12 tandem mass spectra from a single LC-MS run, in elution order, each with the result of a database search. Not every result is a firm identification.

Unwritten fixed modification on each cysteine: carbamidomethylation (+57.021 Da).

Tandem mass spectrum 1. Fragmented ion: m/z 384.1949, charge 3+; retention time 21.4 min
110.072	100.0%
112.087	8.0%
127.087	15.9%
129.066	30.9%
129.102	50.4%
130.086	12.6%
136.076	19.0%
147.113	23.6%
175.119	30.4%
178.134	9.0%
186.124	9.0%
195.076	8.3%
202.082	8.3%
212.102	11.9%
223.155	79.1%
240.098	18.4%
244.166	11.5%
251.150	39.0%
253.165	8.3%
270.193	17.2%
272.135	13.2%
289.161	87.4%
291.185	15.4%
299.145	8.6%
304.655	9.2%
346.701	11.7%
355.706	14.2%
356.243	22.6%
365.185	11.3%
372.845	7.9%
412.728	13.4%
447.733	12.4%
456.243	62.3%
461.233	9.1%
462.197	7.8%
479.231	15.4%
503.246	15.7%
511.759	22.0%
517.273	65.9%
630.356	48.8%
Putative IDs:
#1 [-17.0265]-QQSNEHLRR, 75%
#2 other, 25%
Measured neutral mass: 1149.563 Da
Annotation: 175.119 = y1, 291.185 = y4^2, 355.706 = y5^2, 412.728 = y6^2, 456.243 = y7^2, 240.098 = b2, 346.701 = y5-H2O^2, 447.733 = y7-NH3^2, 511.759 = y8-NH3^2, 212.102 = a2, 110.072 = H immonium, 112.087 = R-NH3 immonium

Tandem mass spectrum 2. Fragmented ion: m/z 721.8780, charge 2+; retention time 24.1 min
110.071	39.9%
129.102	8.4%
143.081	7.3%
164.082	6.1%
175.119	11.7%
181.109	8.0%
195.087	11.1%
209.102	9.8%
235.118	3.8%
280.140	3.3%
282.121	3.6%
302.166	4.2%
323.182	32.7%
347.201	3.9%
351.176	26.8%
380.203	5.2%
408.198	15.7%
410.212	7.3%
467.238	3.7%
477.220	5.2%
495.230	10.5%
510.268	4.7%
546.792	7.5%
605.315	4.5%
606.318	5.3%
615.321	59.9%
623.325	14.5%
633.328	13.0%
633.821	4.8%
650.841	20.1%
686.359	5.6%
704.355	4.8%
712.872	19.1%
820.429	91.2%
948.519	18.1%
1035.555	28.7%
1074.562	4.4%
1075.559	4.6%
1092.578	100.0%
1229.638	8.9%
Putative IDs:
#1 AAAHGSKPNVYATR, 99%
Formula: C62H99N21O19
Mass error: -0.8 ppm
Bonds covered: 10 of 13
Taxon: Mus musculus
Measured neutral mass: 1441.741 Da
Annotation: 175.119 = y1, 347.201 = y3, 510.268 = y4, 820.429 = y7, 948.519 = y8, 1035.555 = y9, 1092.578 = y10, 546.792 = y10^2, 1229.638 = y11, 615.321 = y11^2, 650.841 = y12^2, 686.359 = y13^2, 143.081 = b2, 351.176 = b4, 408.198 = b5, 495.230 = b6, 623.325 = b7, 1074.562 = y10-H2O, 1075.559 = y10-NH3, 606.318 = y11-H2O^2, 477.220 = b6-H2O, 605.315 = b7-H2O, 323.182 = a4, 380.203 = a5, 467.238 = a6, 712.872 = p-H2O^2, 181.109 = internal AH-CO, 195.087 = internal HG, 209.102 = internal AH, 280.140 = internal AAH, 282.121 = internal HGS, 410.212 = internal HGSK, 110.071 = H immonium

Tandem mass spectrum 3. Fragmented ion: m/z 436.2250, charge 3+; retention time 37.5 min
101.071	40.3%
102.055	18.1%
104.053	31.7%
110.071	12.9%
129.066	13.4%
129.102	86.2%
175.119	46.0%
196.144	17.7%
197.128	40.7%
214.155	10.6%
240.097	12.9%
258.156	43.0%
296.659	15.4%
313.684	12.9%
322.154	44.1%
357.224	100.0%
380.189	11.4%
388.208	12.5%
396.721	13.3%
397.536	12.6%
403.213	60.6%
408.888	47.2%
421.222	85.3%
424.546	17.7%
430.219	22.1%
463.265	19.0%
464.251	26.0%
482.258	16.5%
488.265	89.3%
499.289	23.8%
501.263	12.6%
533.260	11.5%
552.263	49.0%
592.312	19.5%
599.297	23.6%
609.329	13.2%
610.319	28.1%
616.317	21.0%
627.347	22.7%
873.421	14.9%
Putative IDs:
#1 QLKEQQMVM[+15.9949]R, 99%
Formula: C53H95N17O17S2
Mass error: -0.1 ppm
Bonds covered: 7 of 9
Measured neutral mass: 1305.653 Da
Annotation: 175.119 = y1, 322.154 = y2, 421.222 = y3, 552.263 = y4, 533.260 = y8^2, 499.289 = b4, 627.347 = b5, 258.156 = y2-CH4SO, 357.224 = y3-CH4SO, 403.213 = y3-H2O, 488.265 = y4-CH4SO, 873.421 = y7-CH4SO, 501.263 = y8-CH4SO^2, 482.258 = b4-NH3, 609.329 = b5-H2O, 610.319 = b5-NH3, 101.071 = a1, 214.155 = a2, 430.219 = p-H2O^3, 102.055 = E immonium, 104.053 = M immonium

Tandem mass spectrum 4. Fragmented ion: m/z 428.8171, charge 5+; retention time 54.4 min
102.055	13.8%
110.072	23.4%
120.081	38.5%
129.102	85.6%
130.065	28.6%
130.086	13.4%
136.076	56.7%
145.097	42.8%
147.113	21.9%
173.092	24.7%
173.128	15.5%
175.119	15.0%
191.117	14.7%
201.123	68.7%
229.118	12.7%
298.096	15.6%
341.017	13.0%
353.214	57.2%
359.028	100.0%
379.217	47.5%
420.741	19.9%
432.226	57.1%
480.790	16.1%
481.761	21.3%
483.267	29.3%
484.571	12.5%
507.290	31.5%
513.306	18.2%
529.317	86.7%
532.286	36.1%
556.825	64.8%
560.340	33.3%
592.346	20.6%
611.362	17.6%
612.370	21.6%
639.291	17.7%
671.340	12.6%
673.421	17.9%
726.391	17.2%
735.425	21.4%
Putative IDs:
#1 LKDWQEGGYTVHDKPNPR, 90%
Formula: C95H142N28O29
Mass error: -0.3 ppm
Bonds covered: 7 of 17
Taxon: Mus musculus
Measured neutral mass: 2139.049 Da
Annotation: 175.119 = y1, 483.267 = y4, 611.362 = y5, 726.391 = y6, 432.226 = y7^2, 481.761 = y8^2, 532.286 = y9^2, 102.055 = E immonium, 110.072 = H immonium, 136.076 = Y immonium

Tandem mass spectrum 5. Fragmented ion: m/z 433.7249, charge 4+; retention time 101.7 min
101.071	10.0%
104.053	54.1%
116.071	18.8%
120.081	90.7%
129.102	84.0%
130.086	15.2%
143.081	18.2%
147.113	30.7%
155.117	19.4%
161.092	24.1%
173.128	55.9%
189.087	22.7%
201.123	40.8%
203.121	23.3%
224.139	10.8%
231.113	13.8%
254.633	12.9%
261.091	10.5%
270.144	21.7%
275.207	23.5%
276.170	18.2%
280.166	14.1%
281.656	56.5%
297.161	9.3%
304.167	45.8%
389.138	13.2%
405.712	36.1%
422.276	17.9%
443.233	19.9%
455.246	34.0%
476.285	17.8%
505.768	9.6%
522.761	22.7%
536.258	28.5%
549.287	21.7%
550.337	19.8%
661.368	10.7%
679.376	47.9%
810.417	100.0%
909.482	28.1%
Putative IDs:
#1 MKEFVSTVMEQFKK, 99%
Formula: C78H126N18O22S2
Mass error: -1.8 ppm
Bonds covered: 10 of 13
Measured neutral mass: 1730.870 Da
Annotation: 147.113 = y1, 275.207 = y2, 422.276 = y3, 550.337 = y4, 679.376 = y5, 810.417 = y6, 405.712 = y6^2, 909.482 = y7, 455.246 = y7^2, 505.768 = y8^2, 549.287 = y9^2, 536.258 = b4, 129.102 = y1-H2O, 130.086 = y1-NH3, 661.368 = y5-H2O, 161.092 = internal ST-CO, 173.128 = internal TV-CO, 189.087 = internal ST, 201.123 = internal TV, 261.091 = internal ME, 276.170 = internal FK, 101.071 = Q immonium, 104.053 = M immonium, 120.081 = F immonium

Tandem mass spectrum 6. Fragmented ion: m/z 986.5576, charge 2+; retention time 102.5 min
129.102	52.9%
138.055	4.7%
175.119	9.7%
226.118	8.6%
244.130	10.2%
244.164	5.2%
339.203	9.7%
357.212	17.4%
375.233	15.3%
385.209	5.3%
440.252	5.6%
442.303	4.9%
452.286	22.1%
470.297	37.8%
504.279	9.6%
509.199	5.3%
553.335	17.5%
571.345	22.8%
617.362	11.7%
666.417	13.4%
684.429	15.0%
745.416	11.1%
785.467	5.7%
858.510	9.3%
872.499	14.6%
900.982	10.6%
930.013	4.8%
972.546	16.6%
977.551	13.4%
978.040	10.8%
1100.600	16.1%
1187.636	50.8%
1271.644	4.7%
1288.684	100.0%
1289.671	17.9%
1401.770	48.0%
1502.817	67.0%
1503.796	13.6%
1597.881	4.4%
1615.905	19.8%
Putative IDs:
#1 LDKLTITSQNLQLESLR, 99%
Formula: C85H150N24O29
Mass error: +0.3 ppm
Bonds covered: 14 of 16
Taxon: Mus musculus
Measured neutral mass: 1971.101 Da
Annotation: 175.119 = y1, 375.233 = y3, 504.279 = y4, 617.362 = y5, 745.416 = y6, 858.510 = y7, 972.546 = y8, 1100.600 = y9, 1187.636 = y10, 1288.684 = y11, 1401.770 = y12, 1502.817 = y13, 1615.905 = y14, 930.013 = y16^2, 357.212 = b3, 470.297 = b4, 571.345 = b5, 684.429 = b6, 785.467 = b7, 872.499 = b8, 1597.881 = b14, 1271.644 = y11-NH3, 339.203 = b3-H2O, 452.286 = b4-H2O, 553.335 = b5-H2O, 666.417 = b6-H2O, 442.303 = a4, 977.551 = p-H2O^2, 978.040 = p-NH3^2, 244.130 = internal DK

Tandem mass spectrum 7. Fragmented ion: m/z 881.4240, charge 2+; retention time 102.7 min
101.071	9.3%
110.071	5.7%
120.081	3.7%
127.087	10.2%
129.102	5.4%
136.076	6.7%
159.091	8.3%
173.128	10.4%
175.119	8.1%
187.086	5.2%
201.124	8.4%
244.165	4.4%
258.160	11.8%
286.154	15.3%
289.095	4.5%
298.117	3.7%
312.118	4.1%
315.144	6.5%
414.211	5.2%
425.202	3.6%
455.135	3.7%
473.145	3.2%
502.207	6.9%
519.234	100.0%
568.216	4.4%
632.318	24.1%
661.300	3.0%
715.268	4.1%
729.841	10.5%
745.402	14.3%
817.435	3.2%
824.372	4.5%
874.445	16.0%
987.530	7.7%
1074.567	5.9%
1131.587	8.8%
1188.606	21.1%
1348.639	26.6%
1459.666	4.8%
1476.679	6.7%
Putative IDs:
#1 VWQCGGSLEIIPCSR, 99%
Formula: C75H120N22O23S2
Mass error: -0.2 ppm
Bonds covered: 11 of 14
Taxon: Mus musculus
Measured neutral mass: 1760.833 Da
Annotation: 175.119 = y1, 519.234 = y4, 632.318 = y5, 745.402 = y6, 874.445 = y7, 987.530 = y8, 1074.567 = y9, 1131.587 = y10, 1188.606 = y11, 1348.639 = y12, 1476.679 = y13, 286.154 = b2, 414.211 = b3, 502.207 = y4-NH3, 1459.666 = y13-NH3, 729.841 = y13-H2O^2, 258.160 = a2, 173.128 = internal SL-CO, 201.124 = internal SL, 289.095 = internal QC, 315.144 = internal WQ, 101.071 = Q immonium, 159.091 = W immonium

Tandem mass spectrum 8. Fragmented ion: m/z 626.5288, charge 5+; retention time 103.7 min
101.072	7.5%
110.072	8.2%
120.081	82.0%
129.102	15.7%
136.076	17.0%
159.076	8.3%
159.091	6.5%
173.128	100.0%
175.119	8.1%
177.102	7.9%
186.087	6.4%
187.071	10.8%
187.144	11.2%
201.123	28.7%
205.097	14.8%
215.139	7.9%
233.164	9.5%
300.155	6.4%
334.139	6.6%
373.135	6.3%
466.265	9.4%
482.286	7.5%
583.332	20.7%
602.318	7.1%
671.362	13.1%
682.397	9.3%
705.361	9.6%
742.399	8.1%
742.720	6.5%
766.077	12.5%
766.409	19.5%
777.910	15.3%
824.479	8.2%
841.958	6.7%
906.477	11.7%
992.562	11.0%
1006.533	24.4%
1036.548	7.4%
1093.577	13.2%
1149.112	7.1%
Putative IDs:
#1 SIFGEDALANVSIEKPVHQGPDAAVTGHIR, 90%
Formula: C137H218N40O44
Mass error: +0.8 ppm
Bonds covered: 14 of 29
Taxon: Mus musculus
Measured neutral mass: 3127.608 Da
Annotation: 175.119 = y1, 482.286 = y4, 583.332 = y5, 682.397 = y6, 824.479 = y8, 1036.548 = y10, 1093.577 = y11, 777.910 = y15^2, 841.958 = y16^2, 906.477 = y17^2, 1006.533 = y19^2, 671.362 = y19^3, 742.399 = y21^3, 766.077 = y22^3, 201.123 = b2, 602.318 = y12-H2O^2, 173.128 = a2, 159.076 = internal TG, 177.102 = internal FG-CO, 186.087 = internal AN, 187.071 = internal GE, 205.097 = internal FG, 300.155 = internal DAL, 334.139 = internal FGE, 373.135 = internal GEDA, 101.072 = Q immonium, 110.072 = H immonium, 120.081 = F immonium, 766.409 = y22^3 iso1

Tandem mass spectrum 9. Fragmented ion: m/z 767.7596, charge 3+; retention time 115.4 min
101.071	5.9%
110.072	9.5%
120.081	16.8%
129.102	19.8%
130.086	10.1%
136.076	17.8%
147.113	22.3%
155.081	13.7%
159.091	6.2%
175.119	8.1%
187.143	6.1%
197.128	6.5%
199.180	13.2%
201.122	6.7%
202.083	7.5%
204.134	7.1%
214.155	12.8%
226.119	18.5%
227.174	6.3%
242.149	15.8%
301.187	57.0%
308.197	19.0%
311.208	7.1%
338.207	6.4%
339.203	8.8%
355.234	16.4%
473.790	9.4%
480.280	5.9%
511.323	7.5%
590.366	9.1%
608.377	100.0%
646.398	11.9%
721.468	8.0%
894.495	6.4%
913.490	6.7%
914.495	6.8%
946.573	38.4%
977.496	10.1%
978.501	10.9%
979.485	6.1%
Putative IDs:
#1 QILLGPNTGLSGGM[+15.9949]PGALPPLPGK, 90%
Formula: C103H173N27O30S
Mass error: +0.3 ppm
Bonds covered: 10 of 23
Taxon: Mus musculus
Measured neutral mass: 2300.257 Da
Annotation: 147.113 = y1, 204.134 = y2, 301.187 = y3, 511.323 = y5, 608.377 = y6, 721.468 = y7, 946.573 = y10, 473.790 = y10^2, 242.149 = b2, 355.234 = b3, 894.495 = b9, 129.102 = y1-H2O, 130.086 = y1-NH3, 338.207 = b3-NH3, 101.071 = a1, 214.155 = a2, 155.081 = internal GP, 199.180 = internal IL-CO, 201.122 = internal LS, 202.083 = internal SGG, 226.119 = internal PGA, 227.174 = internal IL, 308.197 = internal LPP, 339.203 = internal PGAL

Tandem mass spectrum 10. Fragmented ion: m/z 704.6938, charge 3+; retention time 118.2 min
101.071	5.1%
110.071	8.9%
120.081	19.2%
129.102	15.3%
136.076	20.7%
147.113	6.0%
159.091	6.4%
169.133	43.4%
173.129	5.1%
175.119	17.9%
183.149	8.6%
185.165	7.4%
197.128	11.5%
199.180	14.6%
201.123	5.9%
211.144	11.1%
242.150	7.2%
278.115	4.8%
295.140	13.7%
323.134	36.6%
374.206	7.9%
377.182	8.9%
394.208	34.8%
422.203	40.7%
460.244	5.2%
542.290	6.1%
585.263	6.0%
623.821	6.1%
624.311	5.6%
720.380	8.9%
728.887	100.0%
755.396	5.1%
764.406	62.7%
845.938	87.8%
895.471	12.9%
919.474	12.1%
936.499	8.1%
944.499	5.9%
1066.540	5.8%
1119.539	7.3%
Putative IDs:
#1 [-17.0265]-QNPVYAPLYFPEELHRR, 99%
Formula: C99H142N26O26
Mass error: +0.3 ppm
Bonds covered: 8 of 16
Taxon: Mus musculus
Measured neutral mass: 2111.060 Da
Annotation: 175.119 = y1, 936.499 = y7, 542.290 = y8^2, 623.821 = y9^2, 728.887 = y11^2, 764.406 = y12^2, 845.938 = y13^2, 895.471 = y14^2, 323.134 = b3, 422.203 = b4, 585.263 = b5, 919.474 = y7-NH3, 460.244 = y7-NH3^2, 1066.540 = y8-NH3, 720.380 = y11-NH3^2, 755.396 = y12-H2O^2, 295.140 = a3, 394.208 = a4, 169.133 = internal PV-CO, 183.149 = internal PL-CO, 197.128 = internal PV, 211.144 = internal PL, 374.206 = internal PLY, 101.071 = Q immonium, 110.071 = H immonium, 120.081 = F immonium, 136.076 = Y immonium

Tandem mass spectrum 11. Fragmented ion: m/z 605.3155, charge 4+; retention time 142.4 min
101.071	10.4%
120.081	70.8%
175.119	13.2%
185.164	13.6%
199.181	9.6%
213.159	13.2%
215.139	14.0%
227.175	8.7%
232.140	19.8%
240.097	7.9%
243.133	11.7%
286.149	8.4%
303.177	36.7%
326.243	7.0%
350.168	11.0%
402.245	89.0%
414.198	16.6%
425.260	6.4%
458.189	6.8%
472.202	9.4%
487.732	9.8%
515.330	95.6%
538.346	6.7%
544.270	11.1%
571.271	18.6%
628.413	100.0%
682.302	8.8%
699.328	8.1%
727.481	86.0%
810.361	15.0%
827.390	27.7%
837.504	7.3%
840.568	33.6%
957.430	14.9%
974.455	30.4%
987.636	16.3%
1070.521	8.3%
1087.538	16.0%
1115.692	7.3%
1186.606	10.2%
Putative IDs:
#1 LGHSELSTALEQAEDWLLHLR, 60%
#2 other, 40%
Measured neutral mass: 2417.233 Da
Annotation: 175.119 = y1, 425.260 = y3, 538.346 = y4, 837.504 = y6, 101.071 = Q immonium
Likely interfering peptide: IEDNVQQFLVLLVAGR/3 at m/z 605.34, with 232.140 = y2, 243.133 = b2, 303.177 = y3, 402.245 = y4, 472.202 = b4, 515.330 = y5, 571.271 = b5, 628.413 = y6, 699.328 = b6, 727.481 = y7, 827.390 = b7, 840.568 = y8, 974.455 = b8, 987.636 = y9, 1087.538 = b9, 1115.692 = y10, 1186.606 = b10

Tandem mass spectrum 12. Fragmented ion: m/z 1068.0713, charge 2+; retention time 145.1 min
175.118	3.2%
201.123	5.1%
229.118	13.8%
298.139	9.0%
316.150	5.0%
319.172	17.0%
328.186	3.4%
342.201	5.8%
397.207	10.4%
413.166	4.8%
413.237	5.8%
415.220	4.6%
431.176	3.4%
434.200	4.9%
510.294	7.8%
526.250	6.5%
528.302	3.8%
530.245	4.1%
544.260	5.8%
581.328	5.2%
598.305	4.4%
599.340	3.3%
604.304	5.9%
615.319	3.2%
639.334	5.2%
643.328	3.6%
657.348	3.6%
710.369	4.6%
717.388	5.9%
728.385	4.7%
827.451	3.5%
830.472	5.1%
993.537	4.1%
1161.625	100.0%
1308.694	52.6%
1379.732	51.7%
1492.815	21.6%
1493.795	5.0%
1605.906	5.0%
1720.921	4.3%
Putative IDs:
#1 VESVDLLAFPAYLLGIDSGR, 99%
Formula: C98H155N23O30
Mass error: -1.4 ppm
Bonds covered: 15 of 19
Taxon: Mus musculus
Measured neutral mass: 2134.128 Da
Annotation: 175.118 = y1, 319.172 = y3, 434.200 = y4, 604.304 = y6, 717.388 = y7, 830.472 = y8, 993.537 = y9, 1161.625 = y11, 1308.694 = y12, 1379.732 = y13, 1492.815 = y14, 1605.906 = y15, 1720.921 = y16, 229.118 = b2, 316.150 = b3, 415.220 = b4, 530.245 = b5, 643.328 = b6, 827.451 = b8, 298.139 = b3-H2O, 397.207 = b4-H2O, 201.123 = a2, 328.186 = internal VDL, 342.201 = internal DLL, 413.237 = internal DLLA, 431.176 = internal ESVD

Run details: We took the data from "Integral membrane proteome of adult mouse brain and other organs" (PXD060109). Biological source: Mus musculus. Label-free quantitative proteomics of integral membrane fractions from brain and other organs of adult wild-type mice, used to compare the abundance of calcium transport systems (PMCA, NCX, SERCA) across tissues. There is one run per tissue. Sample conditions: genotype: wild type; material: spleen; extract: integral membrane fraction (carbonate-extracted); time: adult. The protease here was trypsin.